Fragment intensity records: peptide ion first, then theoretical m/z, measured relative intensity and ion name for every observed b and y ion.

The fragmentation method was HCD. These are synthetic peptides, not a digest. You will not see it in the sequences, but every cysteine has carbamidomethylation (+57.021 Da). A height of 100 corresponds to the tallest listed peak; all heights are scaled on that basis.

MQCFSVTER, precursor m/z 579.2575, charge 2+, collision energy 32
[175.119,14.0] y1
[260.106,30.0] b2
[304.162,3.0] y2
[405.209,14.0] y3
[420.137,9.0] b3
[449.708,2.0] y7^2
[504.278,9.0] y4
[513.737,1.0] y8^2
[591.310,33.0] y5
[738.378,38.0] y6
[898.409,100.0] y7
[1026.467,10.0] y8

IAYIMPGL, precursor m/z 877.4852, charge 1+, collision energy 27
[185.128,4.0] b2
[286.176,78.0] y3
[348.192,100.0] b3
[417.217,38.0] y4
[461.276,45.0] b4
[592.316,16.0] b5
[689.369,2.0] b6
[746.391,2.0] b7

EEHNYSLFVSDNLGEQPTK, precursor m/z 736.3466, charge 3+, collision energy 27
[147.113,7.0] y1
[248.160,5.0] y2
[345.213,52.0] y3
[380.648,2.0] b6^2
[396.151,4.0] b3
[437.190,5.0] b7^2
[443.735,2.0] y8^2
[473.272,8.0] y4
[510.194,4.0] b4
[510.725,14.0] b8^2
[544.765,3.0] y10^2
[560.259,7.0] b9^2
[594.299,2.0] y11^2
[602.314,9.0] y5
[603.775,2.0] b10^2
[659.336,100.0] y6
[673.258,10.0] b5
[718.310,5.0] b12^2
[760.290,12.0] b6
[772.420,18.0] y7
[774.852,8.0] b13^2
[873.374,49.0] b7
[886.463,21.0] y8
[1001.490,20.0] y9
[1020.442,69.0] b8
[1088.522,59.0] y10
[1119.510,22.0] b9
[1187.590,11.0] y11
[1206.543,2.0] b10
[1321.570,4.0] b11
[1334.659,3.0] y12
[1435.612,5.0] b12

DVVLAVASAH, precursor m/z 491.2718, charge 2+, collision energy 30
[156.077,38.0] y1
[215.103,100.0] b2
[314.171,51.0] b3
[334.690,3.0] y7^2
[384.224,4.0] y8^2
[385.183,30.0] y4
[427.255,12.0] b4
[484.251,42.0] y5
[498.292,8.0] b5
[555.289,82.0] y6
[668.373,66.0] y7
[767.441,35.0] y8